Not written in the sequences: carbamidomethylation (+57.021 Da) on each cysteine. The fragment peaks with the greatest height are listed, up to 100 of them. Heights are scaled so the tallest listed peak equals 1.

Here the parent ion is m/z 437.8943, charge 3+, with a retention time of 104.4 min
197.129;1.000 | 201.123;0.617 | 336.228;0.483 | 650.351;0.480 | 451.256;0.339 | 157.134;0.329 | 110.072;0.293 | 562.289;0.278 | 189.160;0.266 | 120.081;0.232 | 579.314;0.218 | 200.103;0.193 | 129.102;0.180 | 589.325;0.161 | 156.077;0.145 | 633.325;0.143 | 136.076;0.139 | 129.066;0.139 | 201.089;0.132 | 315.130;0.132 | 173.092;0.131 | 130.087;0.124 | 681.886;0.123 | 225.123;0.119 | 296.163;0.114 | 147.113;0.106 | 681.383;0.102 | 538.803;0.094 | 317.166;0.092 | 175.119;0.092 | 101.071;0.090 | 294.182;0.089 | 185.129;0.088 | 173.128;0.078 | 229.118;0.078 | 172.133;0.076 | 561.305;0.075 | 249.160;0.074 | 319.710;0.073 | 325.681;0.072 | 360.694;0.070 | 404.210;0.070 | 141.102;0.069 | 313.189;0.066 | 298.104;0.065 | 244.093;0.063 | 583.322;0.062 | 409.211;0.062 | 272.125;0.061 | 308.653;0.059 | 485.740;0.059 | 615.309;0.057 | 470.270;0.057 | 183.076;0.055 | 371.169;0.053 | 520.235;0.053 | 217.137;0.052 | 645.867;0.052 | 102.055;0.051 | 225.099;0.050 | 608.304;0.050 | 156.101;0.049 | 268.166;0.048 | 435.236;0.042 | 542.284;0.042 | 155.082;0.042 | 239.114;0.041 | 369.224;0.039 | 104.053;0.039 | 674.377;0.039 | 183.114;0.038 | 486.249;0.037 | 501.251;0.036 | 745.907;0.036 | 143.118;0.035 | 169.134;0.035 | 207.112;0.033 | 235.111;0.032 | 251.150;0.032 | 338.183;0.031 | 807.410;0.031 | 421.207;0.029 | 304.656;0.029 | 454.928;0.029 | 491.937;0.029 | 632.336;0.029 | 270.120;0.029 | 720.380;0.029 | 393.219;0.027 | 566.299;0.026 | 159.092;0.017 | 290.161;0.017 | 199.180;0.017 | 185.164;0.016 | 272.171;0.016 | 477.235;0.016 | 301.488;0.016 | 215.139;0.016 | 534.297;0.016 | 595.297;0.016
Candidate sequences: {"DILYSHLVTNH": "probable"}
Modifications: none
Calculated mass: 1310.6619 Da
Backbone bonds with an ion: 8 of 10
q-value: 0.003
Precursor neutral mass: 1310.661 Da
Cleavage: one end was not made by the enzyme
Order not shown by the fragments: D1-I2, L7-V8
Annotated peaks: imm H at 110.072, imm Y at 136.076, y1+ at 156.077, a2+ at 201.123, b2+ at 229.118, y2+ at 270.120, y6++ at 360.694, y3+ at 371.169, y7++ at 404.210, y8++ at 485.740, y9++ at 542.284, y5-NH3+ at 566.299, y5+ at 583.322, y6+ at 720.380, y7+ at 807.410

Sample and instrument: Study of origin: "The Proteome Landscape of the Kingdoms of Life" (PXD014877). Conditions of this sample: organism: Gallus gallus; fraction: high-pH fraction 7. Digestion: trypsin. For these measurements the instrument was Q Exactive and fragmentation was done by HCD.